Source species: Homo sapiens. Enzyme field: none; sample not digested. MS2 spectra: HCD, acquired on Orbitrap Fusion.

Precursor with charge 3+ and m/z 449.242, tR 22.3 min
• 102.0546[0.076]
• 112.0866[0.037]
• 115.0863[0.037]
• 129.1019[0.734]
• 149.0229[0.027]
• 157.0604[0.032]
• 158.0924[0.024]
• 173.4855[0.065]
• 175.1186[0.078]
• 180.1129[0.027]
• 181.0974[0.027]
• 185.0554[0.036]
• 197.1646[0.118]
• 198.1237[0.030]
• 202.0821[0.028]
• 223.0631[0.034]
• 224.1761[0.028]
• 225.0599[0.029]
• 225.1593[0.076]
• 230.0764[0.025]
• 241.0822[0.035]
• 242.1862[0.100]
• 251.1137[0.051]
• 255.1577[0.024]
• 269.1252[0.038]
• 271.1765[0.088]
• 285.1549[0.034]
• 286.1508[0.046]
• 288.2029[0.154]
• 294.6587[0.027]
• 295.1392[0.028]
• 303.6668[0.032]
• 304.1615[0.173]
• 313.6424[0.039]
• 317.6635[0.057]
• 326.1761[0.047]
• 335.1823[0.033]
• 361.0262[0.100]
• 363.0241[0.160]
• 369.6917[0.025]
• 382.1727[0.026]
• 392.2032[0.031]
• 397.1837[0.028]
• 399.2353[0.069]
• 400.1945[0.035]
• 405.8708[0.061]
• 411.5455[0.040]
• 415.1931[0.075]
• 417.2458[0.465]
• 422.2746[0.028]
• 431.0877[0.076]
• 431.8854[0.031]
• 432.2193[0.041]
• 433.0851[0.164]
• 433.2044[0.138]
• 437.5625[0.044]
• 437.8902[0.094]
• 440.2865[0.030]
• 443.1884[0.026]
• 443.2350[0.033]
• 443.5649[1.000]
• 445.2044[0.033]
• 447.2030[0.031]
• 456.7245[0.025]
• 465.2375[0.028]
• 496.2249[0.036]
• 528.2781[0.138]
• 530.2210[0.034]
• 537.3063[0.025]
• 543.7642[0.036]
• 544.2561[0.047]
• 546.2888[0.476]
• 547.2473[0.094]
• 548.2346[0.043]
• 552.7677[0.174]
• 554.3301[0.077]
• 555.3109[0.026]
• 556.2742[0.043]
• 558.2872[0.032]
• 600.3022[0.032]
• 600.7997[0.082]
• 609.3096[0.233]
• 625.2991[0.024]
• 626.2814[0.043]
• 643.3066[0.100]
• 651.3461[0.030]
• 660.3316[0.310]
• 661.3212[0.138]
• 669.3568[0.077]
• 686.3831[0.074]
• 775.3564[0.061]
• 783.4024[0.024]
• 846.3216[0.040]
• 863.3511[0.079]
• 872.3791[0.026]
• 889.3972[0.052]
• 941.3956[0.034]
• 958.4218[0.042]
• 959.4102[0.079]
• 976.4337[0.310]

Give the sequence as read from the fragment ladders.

Taking the precursor at m/z 449.242 with its charge of 3+, we get a neutral mass of 1344.704 Da.

y ladder as read from the C-terminus, with water plus a proton (19.018) as the base:
y2 288.2029: +269.1851 = perhaps L/I + R (order unknown)
y3 417.2458: +129.0429 = E
y4 546.2888: +129.0430 = E
y5 660.3316: +114.0428 = N
y6 775.3564: +115.0248 = D
y7 889.3972: +114.0408 = N
y8 976.4337: +87.0365 = S
Going from the last y ion to the whole peptide (MH+): 369.28 = a stretch that the mass alone does not identify

Series: b; read from: N-terminus; start: a proton (1.007):
b2 242.1862: +241.1789 = perhaps K + L/I (order unknown)
b? 686.3831: +444.1969 = a stretch that the mass alone does not identify

The complement of y 976.4337 lies 128.10 from b 242.1862: K

So far the sequence reads [gap 241.1789]KSNDNEE[gap 269.1851], with masses in place of the unread parts.

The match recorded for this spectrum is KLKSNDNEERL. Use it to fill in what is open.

The gap of 241.1789 is KL, calculated 241.179.
The gap of 269.1851 is RL, calculated 269.185.
Its calculated mass is 1344.700 Da, and the precursor gives 1344.704.

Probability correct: 99%
Peak labels: 102.0546 E immonium; 112.0866 R-NH3 immonium; 202.0821 internal SN; 224.1761 b(2)-H2O; 225.1593 b(2)-NH3; 230.0764 internal ND; 242.1862 b(2); 271.1765 y(2)-NH3; 286.1508 internal ER; 288.2029 y(2); 335.1823 b(6)-NH3++; 392.2032 b(7)-NH3++; 397.1837 internal EER-H2O; 399.2353 y(3)-H2O; 415.1931 internal EER; 417.2458 y(3); 440.2865 b(4)-NH3; 443.2350 p-H2O+++; 443.5649 p-NH3+++; 445.2044 y(7)++; 456.7245 b(8)-NH3++; 465.2375 b(8)++; 528.2781 y(4)-H2O; 543.7642 y(9)-H2O++; 544.2561 y(9)-NH3++; 546.2888 y(4); 552.7677 y(9)++; 554.3301 b(5)-NH3; 600.3022 y(10)-H2O++; 600.7997 y(10)-NH3++; 609.3096 y(10)++; 643.3066 y(5)-NH3; 660.3316 y(5); 669.3568 b(6)-NH3; 686.3831 b(6); 775.3564 y(6); 783.4024 b(7)-NH3; 872.3791 y(7)-NH3; 889.3972 y(7); 958.4218 y(8)-H2O; 959.4102 y(8)-NH3; 976.4337 y(8)